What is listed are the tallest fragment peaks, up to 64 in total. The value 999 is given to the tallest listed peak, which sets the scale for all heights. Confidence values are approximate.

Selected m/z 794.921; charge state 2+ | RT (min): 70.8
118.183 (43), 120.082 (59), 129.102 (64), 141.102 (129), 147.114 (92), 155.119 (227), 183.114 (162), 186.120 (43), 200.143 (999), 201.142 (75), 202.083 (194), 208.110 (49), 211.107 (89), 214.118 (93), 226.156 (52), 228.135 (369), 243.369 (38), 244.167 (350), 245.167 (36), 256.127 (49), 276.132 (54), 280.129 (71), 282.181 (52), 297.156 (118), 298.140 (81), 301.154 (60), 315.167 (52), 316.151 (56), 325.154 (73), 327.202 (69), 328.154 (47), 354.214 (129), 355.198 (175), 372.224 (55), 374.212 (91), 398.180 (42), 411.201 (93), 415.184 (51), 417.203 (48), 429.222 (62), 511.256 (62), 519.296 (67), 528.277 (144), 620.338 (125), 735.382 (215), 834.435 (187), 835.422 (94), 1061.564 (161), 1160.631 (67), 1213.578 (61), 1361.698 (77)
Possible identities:
#1 NISNVNLVDTFQPK 0.99
Mods: none; Molecular formula: C70H113N19O23; Theoretical neutral mass: 1587.8257 Da; Matched intensity: 52%; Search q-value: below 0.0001; From protein: Capsular polysaccharide biosynthesis protein Cps4G (cps4G, A0A0H2UNE9); Protein's organism: Streptococcus pneumoniae; Measured neutral mass: 1587.827 Da; Residues whose order the peaks leave open: N1-I2, N6-L7, V8-D9
Ion assignments:
mz,ion
120.082,Imm-F
129.102,y1-H2O
147.114,y1
202.083,int(SN)
211.107,b2-NH3
214.118,int(NV)
226.156,y2-H2O
228.135,b2
244.167,y2
297.156,b3-H2O
298.140,b3-NH3
315.167,b3
316.151,int(VDT)
327.202,int(VNL)
354.214,y3-H2O
355.198,y3-NH3
372.224,y3
411.201,b4-H2O
511.256,b5-NH3
519.296,y4
528.277,b5
620.338,y5
834.435,y7
1061.564,y9
1160.631,y10
1361.698,y12

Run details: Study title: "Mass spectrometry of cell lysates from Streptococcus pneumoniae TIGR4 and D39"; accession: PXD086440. Organisms in this study: Streptococcus pneumoniae TIGR4 and Streptococcus pneumoniae D39. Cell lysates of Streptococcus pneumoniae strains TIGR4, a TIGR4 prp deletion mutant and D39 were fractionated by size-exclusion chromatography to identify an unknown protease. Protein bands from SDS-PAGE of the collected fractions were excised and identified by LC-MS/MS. Recorded for this sample: strain: TIGR4; genotype: wild type; material: cell lysate; extract: size-exclusion fractions 4-5, >10 kDa, SDS-PAGE band. Proteins were cut into peptides with trypsin. Instrument of acquisition: Q Exactive HF.